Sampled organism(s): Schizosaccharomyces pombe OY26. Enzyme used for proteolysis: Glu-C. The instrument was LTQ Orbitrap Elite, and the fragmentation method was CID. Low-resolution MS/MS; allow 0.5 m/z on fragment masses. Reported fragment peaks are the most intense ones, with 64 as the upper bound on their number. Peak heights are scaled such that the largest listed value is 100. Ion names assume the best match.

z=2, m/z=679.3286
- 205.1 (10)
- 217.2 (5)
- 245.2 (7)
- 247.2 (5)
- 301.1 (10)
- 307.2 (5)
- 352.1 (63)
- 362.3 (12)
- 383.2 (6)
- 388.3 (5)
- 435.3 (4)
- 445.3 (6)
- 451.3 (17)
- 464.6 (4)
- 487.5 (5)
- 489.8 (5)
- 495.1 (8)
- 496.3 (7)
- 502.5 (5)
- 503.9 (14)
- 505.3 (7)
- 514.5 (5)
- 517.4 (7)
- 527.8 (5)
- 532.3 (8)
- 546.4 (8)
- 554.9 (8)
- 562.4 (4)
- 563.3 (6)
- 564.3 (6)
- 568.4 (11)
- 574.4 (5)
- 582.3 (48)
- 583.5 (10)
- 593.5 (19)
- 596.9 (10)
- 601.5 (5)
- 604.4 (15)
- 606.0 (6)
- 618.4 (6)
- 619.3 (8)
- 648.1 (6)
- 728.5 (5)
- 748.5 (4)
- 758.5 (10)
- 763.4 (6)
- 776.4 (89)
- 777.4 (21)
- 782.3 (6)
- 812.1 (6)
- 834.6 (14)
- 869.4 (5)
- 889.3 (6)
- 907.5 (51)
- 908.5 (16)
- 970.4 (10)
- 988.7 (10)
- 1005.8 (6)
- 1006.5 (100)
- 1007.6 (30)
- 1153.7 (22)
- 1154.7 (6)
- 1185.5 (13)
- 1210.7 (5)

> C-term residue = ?
The residue is glutamate (E).

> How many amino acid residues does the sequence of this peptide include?
The peptide has 13 residues.

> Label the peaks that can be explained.
205.1 (y2); 352.1 (y3); 388.3 (b4); 451.3 (y4); 503.9 (b10^2); 546.4 (b6); 564.3 (y5-H2O); 568.4 (b11-H2O^2); 582.3 (y5); 583.5 (y5+i); 593.5 (y11^2); 596.9 (b12-H2O^2); 748.5 (a8); 758.5 (b8-H2O); 776.4 (b8); 777.4 (b8+i); 869.4 (y8); 907.5 (b9); 908.5 (b9+i); 970.4 (y9); 1006.5 (b10); 1007.6 (b10+i); 1153.7 (b11); 1154.7 (b11+i); 1185.5 (y11); 1210.7 (b12)

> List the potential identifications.
* TASKTGMVMVFGE	0.99